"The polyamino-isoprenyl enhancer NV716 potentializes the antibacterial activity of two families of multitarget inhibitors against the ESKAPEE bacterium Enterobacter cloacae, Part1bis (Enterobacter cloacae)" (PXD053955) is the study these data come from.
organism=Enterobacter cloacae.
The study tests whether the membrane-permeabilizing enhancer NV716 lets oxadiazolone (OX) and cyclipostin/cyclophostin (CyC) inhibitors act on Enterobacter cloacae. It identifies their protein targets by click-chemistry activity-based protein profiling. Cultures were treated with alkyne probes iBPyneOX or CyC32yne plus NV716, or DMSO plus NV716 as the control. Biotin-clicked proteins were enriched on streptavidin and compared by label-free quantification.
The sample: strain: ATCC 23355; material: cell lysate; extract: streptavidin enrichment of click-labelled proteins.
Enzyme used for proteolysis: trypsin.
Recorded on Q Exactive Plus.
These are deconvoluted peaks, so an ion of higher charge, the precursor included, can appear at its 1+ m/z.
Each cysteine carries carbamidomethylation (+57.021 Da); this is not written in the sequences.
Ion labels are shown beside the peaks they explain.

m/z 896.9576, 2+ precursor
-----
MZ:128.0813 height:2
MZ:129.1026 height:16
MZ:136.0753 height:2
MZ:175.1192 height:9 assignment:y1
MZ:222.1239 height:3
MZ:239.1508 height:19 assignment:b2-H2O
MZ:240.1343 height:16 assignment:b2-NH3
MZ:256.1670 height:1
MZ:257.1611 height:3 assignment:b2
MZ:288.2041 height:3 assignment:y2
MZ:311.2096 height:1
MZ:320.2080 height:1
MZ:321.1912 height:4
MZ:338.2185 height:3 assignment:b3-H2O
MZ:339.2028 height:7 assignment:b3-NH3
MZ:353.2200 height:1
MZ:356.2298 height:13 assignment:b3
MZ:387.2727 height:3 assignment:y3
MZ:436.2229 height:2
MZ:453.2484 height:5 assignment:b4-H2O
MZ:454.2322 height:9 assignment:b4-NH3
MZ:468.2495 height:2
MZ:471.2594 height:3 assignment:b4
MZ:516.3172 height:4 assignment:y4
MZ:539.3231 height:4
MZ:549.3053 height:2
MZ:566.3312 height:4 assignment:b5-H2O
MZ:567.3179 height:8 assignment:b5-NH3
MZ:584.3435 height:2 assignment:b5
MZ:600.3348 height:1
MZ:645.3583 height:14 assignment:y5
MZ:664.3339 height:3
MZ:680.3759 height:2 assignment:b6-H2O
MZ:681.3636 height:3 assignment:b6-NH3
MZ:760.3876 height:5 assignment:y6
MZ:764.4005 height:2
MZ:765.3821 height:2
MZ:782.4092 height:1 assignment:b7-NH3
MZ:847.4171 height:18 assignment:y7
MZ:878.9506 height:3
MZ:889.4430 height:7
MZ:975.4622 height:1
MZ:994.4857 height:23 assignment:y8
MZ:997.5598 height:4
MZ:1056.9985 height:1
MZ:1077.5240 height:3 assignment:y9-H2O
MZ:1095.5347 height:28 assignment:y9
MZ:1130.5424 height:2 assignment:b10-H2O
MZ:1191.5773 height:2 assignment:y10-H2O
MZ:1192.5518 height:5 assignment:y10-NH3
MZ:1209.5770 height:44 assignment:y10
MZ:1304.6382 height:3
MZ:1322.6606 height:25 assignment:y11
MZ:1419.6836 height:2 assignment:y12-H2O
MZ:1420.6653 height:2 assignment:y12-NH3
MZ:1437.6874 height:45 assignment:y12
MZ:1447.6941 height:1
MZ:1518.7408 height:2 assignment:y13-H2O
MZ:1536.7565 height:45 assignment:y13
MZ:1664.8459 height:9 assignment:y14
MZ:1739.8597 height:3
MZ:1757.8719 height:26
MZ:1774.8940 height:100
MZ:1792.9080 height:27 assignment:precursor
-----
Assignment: QKVDLNTFSDEEVLR
Assignment confidence: 99%
Mods: none; Molecular formula: C77H125N21O28; Precursor mass error: +0.2 ppm; Intensity explained: 68%; Cleavages seen: 14 of 14; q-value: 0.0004